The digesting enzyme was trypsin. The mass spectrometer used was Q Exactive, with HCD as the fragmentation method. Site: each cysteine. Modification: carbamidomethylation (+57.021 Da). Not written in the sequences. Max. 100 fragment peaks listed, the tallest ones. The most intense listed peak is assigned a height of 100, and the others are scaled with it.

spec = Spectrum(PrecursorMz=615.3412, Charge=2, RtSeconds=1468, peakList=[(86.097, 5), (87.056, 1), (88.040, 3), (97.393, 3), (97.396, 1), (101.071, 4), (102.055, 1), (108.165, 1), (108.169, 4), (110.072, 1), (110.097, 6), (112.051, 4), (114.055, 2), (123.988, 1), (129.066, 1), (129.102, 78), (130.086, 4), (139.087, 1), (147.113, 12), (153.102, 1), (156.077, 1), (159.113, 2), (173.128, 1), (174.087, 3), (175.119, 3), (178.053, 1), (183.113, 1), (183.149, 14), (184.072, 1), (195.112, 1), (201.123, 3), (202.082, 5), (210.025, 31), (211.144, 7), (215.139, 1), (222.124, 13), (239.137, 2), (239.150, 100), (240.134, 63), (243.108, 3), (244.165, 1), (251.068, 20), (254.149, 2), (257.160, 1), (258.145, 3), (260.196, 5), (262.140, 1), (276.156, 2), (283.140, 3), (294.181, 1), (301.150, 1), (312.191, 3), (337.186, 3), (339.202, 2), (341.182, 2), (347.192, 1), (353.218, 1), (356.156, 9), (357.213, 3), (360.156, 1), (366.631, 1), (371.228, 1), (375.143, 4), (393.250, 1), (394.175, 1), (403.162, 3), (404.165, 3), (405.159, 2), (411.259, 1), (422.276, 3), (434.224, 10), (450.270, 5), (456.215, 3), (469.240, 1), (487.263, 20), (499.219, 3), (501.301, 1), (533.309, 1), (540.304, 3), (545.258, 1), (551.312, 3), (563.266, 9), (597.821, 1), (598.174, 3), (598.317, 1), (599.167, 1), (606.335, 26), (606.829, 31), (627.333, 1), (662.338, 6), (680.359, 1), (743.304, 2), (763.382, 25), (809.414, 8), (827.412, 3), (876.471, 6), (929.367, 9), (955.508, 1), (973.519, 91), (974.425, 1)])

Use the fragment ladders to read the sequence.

The precursor sits at m/z 615.3412 with charge 2+, so the neutral mass is 1228.668 Da.

Starting from water plus a proton (19.018), the y series reads from the C-terminus:
y1 147.113: +128.095 = K
y2 276.156: +129.043 = E
y3 347.192: +71.036 = A
y4 434.224: +87.032 = S
y5 563.266: +129.042 = E
y6 662.338: +99.072 = V
y7 763.382: +101.044 = T
y8 876.471: +113.089 = L/I
y9 973.519: +97.048 = P
Final y -> MH+: 256.16 = tentatively K + Q, order unknown

These steps get as far as {256.16}PLTVESAEK, leaving the gaps open. Leu and Ile weigh the same, so both are written L.

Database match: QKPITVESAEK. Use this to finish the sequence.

256.16: QK, 256.154 by calculation
Peptide mass: 1228.666 Da (calculated).

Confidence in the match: almost certain
Annotated peaks: y1 = 147.113, y2 = 276.156, y3 = 347.192, y4 = 434.224, y5 = 563.266, y6 = 662.338, y7 = 763.382, y8 = 876.471, y9 = 973.519, y9++ = 487.263, y10++ = 551.312, b2 = 257.160, y1-H2O = 129.102, y1-NH3 = 130.086, y2-H2O = 258.145, y5-H2O = 545.258, y9-H2O = 955.508, b2-H2O = 239.150, b2-NH3 = 240.134, b3-NH3 = 337.186, b4-NH3 = 450.270, a1 = 101.071, precursor-H2O++ = 606.335, precursor-NH3++ = 606.829, internal TV-CO = 173.128, internal TV-H2O = 183.113, internal PI-CO = 183.149, internal TV = 201.123, internal PI = 211.144, internal IT = 215.139, internal PIT-H2O = 294.181, internal PIT = 312.191, internal PITV = 411.259, internal PITVE = 540.304, internal PITVES = 627.333, L/I immonium = 86.097, E immonium = 102.055